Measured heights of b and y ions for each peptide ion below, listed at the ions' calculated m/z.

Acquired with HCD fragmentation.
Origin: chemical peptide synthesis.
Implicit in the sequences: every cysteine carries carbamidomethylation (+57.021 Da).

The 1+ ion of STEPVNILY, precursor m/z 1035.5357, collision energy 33
741.378; 100 "b7",
628.294; 62 "b6",
514.251; 45 "b5",
295.165; 44 "y2",
718.413; 38 "y6",
415.182; 37 "b4",
318.130; 29 "b3",
189.087; 17 "b2",
854.462; 14 "b8",
522.292; 5 "y4",
621.361; 4 "y5",
182.081; 3 "y1",
847.456; 3 "y7"

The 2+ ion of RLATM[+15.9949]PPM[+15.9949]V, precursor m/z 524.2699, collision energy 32
589.313; 100 "b5",
459.227; 43 "y4",
295.160; 16 "b5(2+)",
343.686; 13 "b6(2+)",
362.174; 13 "y3",
392.213; 9 "b7(2+)",
442.277; 9 "b4",
465.730; 4 "b8(2+)",
930.454; 4 "b8",
686.365; 3 "b6",
265.122; 2 "y2",
341.230; 2 "b3",
118.086; 1 "y1"

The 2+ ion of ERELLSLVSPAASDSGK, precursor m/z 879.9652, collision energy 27
819.384; 100 "y9",
940.546; 100 "b8",
291.166; 75 "y3",
1027.578; 75 "b9",
493.225; 50 "y5",
732.352; 50 "y8",
815.444; 50 "y16(2+)",
1468.764; 50 "b14",
147.113; 25 "y1",
204.134; 25 "y2",
564.262; 25 "y6"

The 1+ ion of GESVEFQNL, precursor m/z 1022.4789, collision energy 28
502.214; 100 "b5",
521.272; 93 "y4",
374.203; 88 "y3",
649.283; 66 "b6",
777.341; 61 "b7",
246.145; 55 "y2",
274.103; 45 "b3",
891.384; 31 "b8",
373.172; 30 "b4",
187.071; 28 "b2",
650.314; 26 "y5",
132.102; 11 "y1",
836.415; 7 "y7"

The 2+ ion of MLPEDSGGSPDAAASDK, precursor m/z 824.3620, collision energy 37
774.363; 100 "y8",
562.283; 60 "y6",
1177.497; 54 "y13",
420.209; 53 "y4",
349.172; 45 "y3",
1062.470; 44 "y12",
975.438; 43 "y11",
491.246; 38 "y5",
1306.539; 25 "y14",
147.113; 23 "y1",
918.416; 23 "y10",
702.300; 22 "y15(2+)",
262.140; 16 "y2",
1403.592; 15 "y15",
861.395; 14 "y9",
245.132; 10 "b2",
677.310; 9 "y7",
431.201; 2 "y9(2+)"

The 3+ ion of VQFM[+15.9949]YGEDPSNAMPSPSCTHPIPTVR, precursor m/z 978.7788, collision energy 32
1448.731; 100 "y13",
682.425; 84 "y6",
472.288; 66 "y4",
228.134; 65 "b2",
724.869; 65 "y13(2+)",
632.827; 44 "y11(2+)",
974.972; 35 "y18(2+)",
375.203; 30 "b3",
1264.647; 27 "y11",
175.119; 19 "y1",
790.390; 18 "y14(2+)",
819.484; 17 "y7",
522.238; 15 "b4",
676.343; 14 "y12(2+)",
1579.772; 12 "y14",
1351.679; 11 "y12",
920.531; 8 "y8",
685.301; 7 "b5",
1125.518; 7 "y21(2+)",
1207.049; 7 "y22(2+)",
986.392; 6 "b8",
825.908; 5 "y15(2+)",
1080.562; 5 "y9",
1167.594; 5 "y10",
410.245; 4 "y7(2+)",
585.372; 4 "y5",
1032.485; 4 "y19(2+)",
1650.809; 4 "y15",
540.785; 3 "y9(2+)",
584.301; 3 "y10(2+)",
871.365; 3 "b7",
1355.557; 3 "b12",
274.187; 2 "y2",
742.323; 2 "b6",
882.930; 2 "y16(2+)",
926.446; 2 "y17(2+)",
1097.007; 2 "y20(2+)",
1354.101; 2 "y24(2+)"

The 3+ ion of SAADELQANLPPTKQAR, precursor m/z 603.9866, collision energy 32
797.463; 100 "y7",
159.076; 48 "b2",
399.235; 39 "y7(2+)",
826.442; 30 "y15(2+)",
790.923; 26 "y14(2+)",
612.346; 21 "y11(2+)",
668.888; 21 "y12(2+)",
548.317; 20 "y10(2+)",
700.410; 17 "y6",
733.410; 15 "y13(2+)",
1024.590; 13 "y9",
1095.627; 13 "y10",
230.114; 9 "b3",
910.547; 8 "y8",
345.140; 6 "b4",
374.215; 5 "y3",
474.183; 4 "b5",
246.156; 3 "y2",
350.709; 3 "y6(2+)",
512.799; 3 "y9(2+)",
587.267; 3 "b6",
818.420; 3 "b16(2+)",
1223.686; 3 "y11",
782.902; 2 "b15(2+)",
175.119; 1 "y1",
455.777; 1 "y8(2+)",
502.310; 1 "y4"

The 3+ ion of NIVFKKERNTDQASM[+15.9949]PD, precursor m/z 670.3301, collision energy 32
231.098; 100 "y2",
228.134; 19 "b2",
889.946; 18 "b15(2+)",
816.429; 14 "b14(2+)",
327.203; 11 "b3",
772.913; 10 "b13(2+)",
673.365; 5 "b11(2+)",
737.394; 5 "b12(2+)",
891.428; 4 "y15(2+)",
378.133; 3 "y3",
474.271; 2 "b4"

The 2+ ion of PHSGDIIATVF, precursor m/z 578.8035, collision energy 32
892.452; 100 "b9",
166.086; 94 "y1",
791.405; 65 "b8",
720.367; 55 "b7",
265.155; 53 "y2",
607.283; 45 "b6",
991.521; 24 "b10",
494.199; 22 "b5",
235.119; 8 "b2",
396.206; 8 "b8(2+)",
360.687; 6 "b7(2+)",
446.730; 6 "b9(2+)"

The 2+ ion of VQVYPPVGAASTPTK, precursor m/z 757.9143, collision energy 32
228.134; 100 "b2",
1025.563; 92 "y11",
327.203; 62 "b3",
513.285; 39 "y11(2+)",
1188.626; 16 "y12",
928.510; 14 "y10",
1287.694; 10 "y13",
732.389; 9 "y8",
345.213; 5 "y3",
446.261; 3 "y4",
464.759; 3 "y10(2+)",
490.266; 3 "b4",
533.293; 3 "y5",
604.330; 3 "y6",
675.367; 2 "y7",
831.457; 2 "y9",
594.817; 1 "y12(2+)"

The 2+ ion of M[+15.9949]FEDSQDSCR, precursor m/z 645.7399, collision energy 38
422.182; 100 "y3",
752.299; 99 "y6",
867.326; 90 "y7",
996.369; 74 "y8",
295.111; 41 "b2",
537.209; 39 "y4",
175.119; 28 "y1",
665.267; 23 "y5",
424.154; 22 "b3",
1143.437; 22 "y9",
335.150; 13 "y2",
539.181; 3 "b4",
626.213; 2 "b5"

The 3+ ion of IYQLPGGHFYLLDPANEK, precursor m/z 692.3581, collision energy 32
558.288; 100 "y5",
779.388; 47 "y14(2+)",
405.213; 32 "b3",
277.155; 20 "b2",
835.930; 11 "y15(2+)",
390.198; 10 "y3",
673.315; 10 "y6",
1062.547; 10 "y9",
786.399; 8 "y7",
899.483; 8 "y8",
1209.615; 7 "y10",
900.459; 6 "b16(2+)",
276.155; 5 "y2",
147.113; 4 "y1",
1557.770; 4 "y14",
461.235; 3 "y4",
518.297; 3 "b4",
673.841; 3 "y11(2+)",
730.862; 3 "y13(2+)",
981.491; 3 "y17(2+)",
702.351; 2 "y12(2+)",
899.960; 1 "y16(2+)",
1460.717; 1 "y13"

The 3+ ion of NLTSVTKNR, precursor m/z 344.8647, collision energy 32
518.305; 100 "y4",
289.162; 39 "y2",
175.119; 37 "y1",
417.257; 34 "y3",
617.373; 30 "y5",
352.706; 23 "y6(2+)",
704.405; 19 "y6",
259.656; 18 "y4(2+)",
309.190; 16 "y5(2+)",
403.230; 16 "y7(2+)",
209.132; 4 "y3(2+)",
805.453; 4 "y7",
228.134; 2 "b2",
372.716; 2 "b7(2+)",
416.214; 1 "b4"

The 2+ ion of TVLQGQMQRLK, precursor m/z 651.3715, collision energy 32
860.477; 100 "y7",
551.313; 92 "y9(2+)",
201.123; 91 "b2",
988.536; 52 "y8",
1101.620; 49 "y9",
494.771; 26 "y8(2+)",
675.397; 21 "y5",
314.207; 17 "b3",
803.456; 16 "y6",
147.113; 14 "y1",
544.357; 12 "y4",
416.298; 10 "y3",
260.197; 7 "y2",
600.848; 7 "y10(2+)",
430.742; 4 "y7(2+)",
442.266; 4 "b4",
1042.546; 4 "b9",
1155.630; 3 "b10",
499.287; 2 "b5",
521.777; 2 "b9(2+)"